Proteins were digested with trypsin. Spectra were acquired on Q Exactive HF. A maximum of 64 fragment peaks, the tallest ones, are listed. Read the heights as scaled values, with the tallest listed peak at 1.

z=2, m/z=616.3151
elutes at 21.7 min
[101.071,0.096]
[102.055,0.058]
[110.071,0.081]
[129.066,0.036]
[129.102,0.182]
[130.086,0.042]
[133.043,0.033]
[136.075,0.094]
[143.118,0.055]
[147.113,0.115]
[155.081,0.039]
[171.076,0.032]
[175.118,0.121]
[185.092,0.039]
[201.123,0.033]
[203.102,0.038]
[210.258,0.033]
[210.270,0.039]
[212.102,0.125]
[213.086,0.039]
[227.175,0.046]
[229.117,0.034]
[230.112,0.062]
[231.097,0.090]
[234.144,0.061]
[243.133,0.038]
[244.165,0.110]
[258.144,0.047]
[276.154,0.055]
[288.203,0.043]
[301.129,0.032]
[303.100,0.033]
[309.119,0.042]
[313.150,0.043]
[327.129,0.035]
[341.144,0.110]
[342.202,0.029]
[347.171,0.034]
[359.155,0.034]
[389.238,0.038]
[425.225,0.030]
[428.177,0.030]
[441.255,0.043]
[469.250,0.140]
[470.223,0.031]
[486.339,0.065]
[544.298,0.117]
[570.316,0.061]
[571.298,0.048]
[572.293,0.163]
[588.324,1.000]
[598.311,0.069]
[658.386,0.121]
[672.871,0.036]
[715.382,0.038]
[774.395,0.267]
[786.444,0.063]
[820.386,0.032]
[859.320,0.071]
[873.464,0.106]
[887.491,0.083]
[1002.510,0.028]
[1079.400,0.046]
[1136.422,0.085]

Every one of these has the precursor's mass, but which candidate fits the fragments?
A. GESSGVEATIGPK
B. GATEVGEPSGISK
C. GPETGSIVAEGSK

The answer is B. b and y ions matched in the spectrum: 2 for A, 8 for B and 3 for C.

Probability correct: 0.99
Annotation:
y1 +K	147.113
y2 +S	234.144
y8	774.395
y9 +V	873.464
y10 +E	1002.510
b2 +GA	129.066
b3 +T	230.112
b4 +E	359.155
y1-18	129.102
y1-17	130.086
b3-18	212.102
b4-18	341.144
a2	101.071
int(PS)	185.092
int(IS)	201.123
int(TE-28)	203.102
int(TE-18)	213.086
int(EV)	229.117
int(TE)	231.097
int(SGI)	258.144
immonium E	102.055